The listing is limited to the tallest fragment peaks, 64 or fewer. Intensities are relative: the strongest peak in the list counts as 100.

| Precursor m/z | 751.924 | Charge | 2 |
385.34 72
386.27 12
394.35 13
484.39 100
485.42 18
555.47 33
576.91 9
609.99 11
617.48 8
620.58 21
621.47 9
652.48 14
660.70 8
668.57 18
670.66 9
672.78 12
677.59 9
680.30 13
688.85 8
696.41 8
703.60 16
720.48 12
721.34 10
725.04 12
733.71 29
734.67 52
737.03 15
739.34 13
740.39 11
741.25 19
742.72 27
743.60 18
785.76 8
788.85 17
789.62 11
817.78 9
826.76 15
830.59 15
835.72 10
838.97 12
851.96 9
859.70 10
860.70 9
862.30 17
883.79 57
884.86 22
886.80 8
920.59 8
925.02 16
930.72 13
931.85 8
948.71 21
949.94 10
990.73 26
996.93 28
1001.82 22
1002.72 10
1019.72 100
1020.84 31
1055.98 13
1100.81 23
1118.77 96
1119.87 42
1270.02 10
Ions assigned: 385.34 -> y3 +PLR | 484.39 -> y4 +V | 555.47 -> y5 +A | 668.57 -> y6 +L | 826.76 -> y8 +AS | 883.79 -> y9 +G | 996.93 -> y10 +L | 394.35 -> b3 +MFD | 620.58 -> b5 +IL | 677.59 -> b6 +G | 835.72 -> b8 +AS | 948.71 -> b9 +L | 1019.72 -> b10 +A | 1118.77 -> b11 +V | 930.72 -> b9-H2O | 1100.81 -> b11-H2O | 386.27 -> y3 isotope | 485.42 -> y4 isotope | 621.47 -> b5 isotope | 884.86 -> y9 isotope | 931.85 -> b9-H2O isotope | 1020.84 -> b10 isotope | 1119.87 -> b11 isotope
Proposed peptide: MFDILGASLAVPLR (confident)
Calculated monoisotopic mass: 1501.8327 Da | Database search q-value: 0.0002 | Neutral mass: 1501.833 Da | Stretches of unproven order: M1-D3, A7-S8, P12-R14

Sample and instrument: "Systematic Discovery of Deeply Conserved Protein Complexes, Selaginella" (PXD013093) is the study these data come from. The sample is from Selaginella moellendorffii. The sample: run type: fraction series; material: green tissue; extract: native protein extract, size exclusion chromatography; fraction: SEC fraction 04. Digestion protease: trypsin. For these measurements the instrument was Orbitrap Fusion Lumos. Low-resolution MS/MS; allow 0.5 m/z on fragment masses.